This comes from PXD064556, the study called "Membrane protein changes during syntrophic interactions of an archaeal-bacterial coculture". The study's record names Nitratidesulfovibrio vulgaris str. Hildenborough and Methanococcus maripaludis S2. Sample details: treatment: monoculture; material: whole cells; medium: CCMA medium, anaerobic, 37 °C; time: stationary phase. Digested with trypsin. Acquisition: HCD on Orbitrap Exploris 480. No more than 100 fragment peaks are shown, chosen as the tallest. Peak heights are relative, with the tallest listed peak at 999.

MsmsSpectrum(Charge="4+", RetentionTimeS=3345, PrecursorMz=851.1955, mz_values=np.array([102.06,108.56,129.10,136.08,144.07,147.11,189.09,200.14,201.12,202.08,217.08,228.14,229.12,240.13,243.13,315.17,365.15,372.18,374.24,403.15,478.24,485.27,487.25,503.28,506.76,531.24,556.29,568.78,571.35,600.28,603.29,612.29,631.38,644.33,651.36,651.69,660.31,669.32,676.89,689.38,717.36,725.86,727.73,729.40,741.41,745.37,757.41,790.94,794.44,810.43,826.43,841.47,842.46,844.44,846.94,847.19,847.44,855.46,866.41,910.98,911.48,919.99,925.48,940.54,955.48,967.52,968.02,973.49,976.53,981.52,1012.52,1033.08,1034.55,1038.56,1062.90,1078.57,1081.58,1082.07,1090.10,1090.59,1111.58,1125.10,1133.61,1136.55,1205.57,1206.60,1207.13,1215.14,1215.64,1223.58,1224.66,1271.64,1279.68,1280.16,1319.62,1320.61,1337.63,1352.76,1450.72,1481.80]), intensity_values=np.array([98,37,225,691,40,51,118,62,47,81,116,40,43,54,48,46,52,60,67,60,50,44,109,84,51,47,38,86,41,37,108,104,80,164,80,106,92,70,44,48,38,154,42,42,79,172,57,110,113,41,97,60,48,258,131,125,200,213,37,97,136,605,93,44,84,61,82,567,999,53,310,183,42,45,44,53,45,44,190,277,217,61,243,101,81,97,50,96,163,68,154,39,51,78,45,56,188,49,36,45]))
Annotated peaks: y1 +K (147.11), y3 +NL (374.24), y4 +E (503.28), y5 +K (631.38), y6 +Y (794.44), y7 +M (925.48), y8 +S (1012.52), y8^2 (506.76), y9 +V (1111.58), y9^2 (556.29), y11 +KI (1352.76), y11^2 (676.89), y12 +E (1481.80), y12^2 (741.41), y13^2 +V (790.94), y14^2 +E (855.46), y15^2 +E (919.99), y16^2 +L (976.53), y16^3 (651.36), y17^2 +I (1033.08), y18^2 +N (1090.10), y19^2 +S (1133.61), y20^2 +Y (1215.14), y20^3 (810.43), b2 +DT (217.08), b4 +GE (403.15), b5 +K (531.24), b6 +I (644.33), b7 +T (745.37), b8 +V (844.44), b9 +E (973.49), b9^2 (487.25), b10 +Y (1136.55), b10^2 (568.78), b11 +S (1223.58), b11^2 (612.29), b12 +N (1337.63), b12^2 (669.32), b13^2 +I (725.86), b22^3 (826.43), y1-18 (129.10), y4-18 (485.27), y15-18^2 (910.98), y15-17^2 (911.48), y16-18^2 (967.52), y16-17^2 (968.02), y18-17^2 (1081.58), y19-17^2 (1125.10), b9-18 (955.48), b9-18^2 (478.24), b11-18 (1205.57), b11-18^2 (603.29), b12-18 (1319.62), b12-17 (1320.61), b12-18^2 (660.31), a2 (189.09), precursor-17^4 (846.94), int(NI-28) (200.14), int(TV) (201.12), int(SN) (202.08), int(NI) (228.14), int(VE) (229.12), int(LE) (243.13), int(GEK) (315.17), int(YSN) (365.15), int(LEE) (372.18), Imm-E (102.06), Imm-Y (136.08), y16^3 isotope (651.69), precursor-17^4 isotope (847.19), precursor-17^4 2nd isotope (847.44), y18^2 isotope (1090.59), y20^2 isotope (1215.64)
Rank 1: DTGEKITVEYSNILEEVEKIVSMYKENLK
Assignment confidence: secure
Modified residues: none; Elemental formula: C150H245N35O52S; Theoretical neutral mass: 3400.7324 Da; Protein: Proline--tRNA ligase (proS, Q6LZD3); Protein positions: 355-383; Precursor neutral mass: 3400.753 Da